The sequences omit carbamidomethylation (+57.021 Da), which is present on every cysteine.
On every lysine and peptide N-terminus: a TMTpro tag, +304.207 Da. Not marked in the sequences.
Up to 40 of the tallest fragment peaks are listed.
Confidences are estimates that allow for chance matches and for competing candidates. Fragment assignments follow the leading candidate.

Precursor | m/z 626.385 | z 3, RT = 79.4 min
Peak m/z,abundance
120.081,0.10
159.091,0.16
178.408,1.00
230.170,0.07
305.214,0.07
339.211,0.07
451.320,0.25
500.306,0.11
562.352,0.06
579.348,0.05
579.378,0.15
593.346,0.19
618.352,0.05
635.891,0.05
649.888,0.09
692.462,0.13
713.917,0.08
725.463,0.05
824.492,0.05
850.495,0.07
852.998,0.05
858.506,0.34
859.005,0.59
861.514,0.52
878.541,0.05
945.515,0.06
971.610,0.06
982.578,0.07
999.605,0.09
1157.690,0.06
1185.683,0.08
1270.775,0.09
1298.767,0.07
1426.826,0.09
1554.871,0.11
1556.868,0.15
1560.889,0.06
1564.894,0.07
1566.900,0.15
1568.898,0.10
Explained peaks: 451.320 y1 +K, 579.378 y2 +Q, 692.462 y3 +L, 878.541 y4 +W, 999.605 b6, 500.306 b6(2+), 1185.683 b7 +W, 593.346 b7(2+), 1298.767 b8 +L, 649.888 b8(2+), 1426.826 b9 +Q, 713.917 b9(2+), 562.352 y2-NH3, 861.514 y4-NH3, 725.463 b4-NH3, 982.578 b6-NH3, 971.610 a6, 1157.690 a7, 1270.775 a8, 159.091 imm. W, 305.214 cleaved tag
Rank 1: ARPLWAWLQK
How sure: 0.90
Formula: C78[13C]14H143N19[15N]4O18
Theoretical neutral mass: 1876.1333 Da
Intensity explained: 44%
Backbone bonds with an ion: 4 of 9
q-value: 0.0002
Protein: Reticulon-4 receptor (RTN4R, Q9BZR6)
Organism: Homo sapiens
Neutral mass: 1876.133 Da

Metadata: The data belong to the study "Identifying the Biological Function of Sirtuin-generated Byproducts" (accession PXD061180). Sample from Homo sapiens. Sample details: strain: HCT116; material: cell lysate; extract: soluble fraction after 48-58 °C heat gradient; multiplexed treatments: water control, O-acetyl-ADP-ribose, ADP-ribose, nicotinamide, NAD, AMP (1 mM each). Peptides were generated by digestion with trypsin. The fragmentation method was HCD, and the measurements were made on Orbitrap Fusion Lumos.